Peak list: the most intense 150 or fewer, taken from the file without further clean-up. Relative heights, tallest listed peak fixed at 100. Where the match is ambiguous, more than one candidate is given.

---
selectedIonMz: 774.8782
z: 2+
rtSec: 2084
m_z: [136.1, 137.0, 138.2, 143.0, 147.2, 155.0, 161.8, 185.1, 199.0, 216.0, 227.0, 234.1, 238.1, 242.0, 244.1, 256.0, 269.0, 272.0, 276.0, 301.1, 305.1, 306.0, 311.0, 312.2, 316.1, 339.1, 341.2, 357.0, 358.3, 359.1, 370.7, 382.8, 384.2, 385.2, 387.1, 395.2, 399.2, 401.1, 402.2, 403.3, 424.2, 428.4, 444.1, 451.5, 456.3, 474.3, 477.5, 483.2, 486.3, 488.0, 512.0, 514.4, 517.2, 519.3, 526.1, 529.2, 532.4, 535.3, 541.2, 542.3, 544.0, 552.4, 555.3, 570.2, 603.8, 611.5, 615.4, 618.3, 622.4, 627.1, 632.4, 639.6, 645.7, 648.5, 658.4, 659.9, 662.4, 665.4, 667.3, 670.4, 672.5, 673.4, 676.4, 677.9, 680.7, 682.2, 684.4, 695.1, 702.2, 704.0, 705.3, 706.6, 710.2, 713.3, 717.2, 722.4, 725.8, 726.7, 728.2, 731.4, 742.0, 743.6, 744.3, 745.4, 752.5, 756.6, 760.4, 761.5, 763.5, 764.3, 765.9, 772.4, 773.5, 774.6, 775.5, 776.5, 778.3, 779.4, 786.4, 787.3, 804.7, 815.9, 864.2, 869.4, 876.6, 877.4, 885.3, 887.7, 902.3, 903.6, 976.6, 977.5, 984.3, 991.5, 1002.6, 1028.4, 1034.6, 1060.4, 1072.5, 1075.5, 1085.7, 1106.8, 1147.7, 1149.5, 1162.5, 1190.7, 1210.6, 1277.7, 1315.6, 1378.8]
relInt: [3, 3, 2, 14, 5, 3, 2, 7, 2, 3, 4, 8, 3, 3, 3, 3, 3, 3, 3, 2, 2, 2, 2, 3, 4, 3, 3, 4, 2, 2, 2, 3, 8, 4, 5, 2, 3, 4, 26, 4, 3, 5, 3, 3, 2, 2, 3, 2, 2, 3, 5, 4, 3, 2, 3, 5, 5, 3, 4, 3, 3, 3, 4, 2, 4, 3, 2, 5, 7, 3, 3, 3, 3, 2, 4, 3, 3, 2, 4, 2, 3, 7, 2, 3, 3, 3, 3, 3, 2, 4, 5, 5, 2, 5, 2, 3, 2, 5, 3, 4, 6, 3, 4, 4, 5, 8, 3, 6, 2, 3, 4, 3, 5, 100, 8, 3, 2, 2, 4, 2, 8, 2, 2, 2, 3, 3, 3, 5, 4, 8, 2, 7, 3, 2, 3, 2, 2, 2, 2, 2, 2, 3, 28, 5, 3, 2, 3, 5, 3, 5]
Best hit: [+57.0215]-LTDC[+57.0215]VVMRDPASK
Assignment confidence: probable
Modifications: carbamidomethylation on the N-terminus and carbamidomethylation on C4 | Error: -1.1 ppm | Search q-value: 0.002 | Source protein: Heterogeneous nuclear ribonucleoproteins A2/B1 (HNRNPA2B1, P22626)
Peak annotations:
mz,ion
143.0,a1
147.2,y1
234.1,y2
244.1,a2
305.1,y3
387.1,b3
402.2,y4
403.3,y4+i
517.2,y5
519.3,a4
529.2,b4-H2O
618.3,a5
673.4,y6
765.9,p-H2O^2
804.7,y7
876.6,b7
903.6,y8
1002.6,y9
1147.7,b9
1162.5,y10
1277.7,y11
1315.6,b11
1378.8,y12

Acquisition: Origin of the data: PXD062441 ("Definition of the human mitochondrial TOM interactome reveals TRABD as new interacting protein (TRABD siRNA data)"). The biological material was derived from Homo sapiens. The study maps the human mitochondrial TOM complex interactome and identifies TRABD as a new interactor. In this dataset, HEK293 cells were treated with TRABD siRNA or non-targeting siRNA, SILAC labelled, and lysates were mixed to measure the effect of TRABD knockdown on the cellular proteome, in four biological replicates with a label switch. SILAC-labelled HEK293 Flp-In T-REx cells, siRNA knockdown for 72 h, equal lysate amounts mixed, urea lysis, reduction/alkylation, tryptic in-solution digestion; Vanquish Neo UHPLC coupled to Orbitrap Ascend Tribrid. The sample: strain: HEK293 Flp-In T-REx; material: whole cell lysate; medium: SILAC DMEM high glucose with 10% dialyzed FBS; time: 72 h after siRNA transfection; silac mix: TRABD siRNA versus non-targeting siRNA. The digest was prepared with trypsin. Fragmentation by HCD; spectra measured on Orbitrap Ascend. Fragment masses are of low resolution, good to about 0.5 m/z.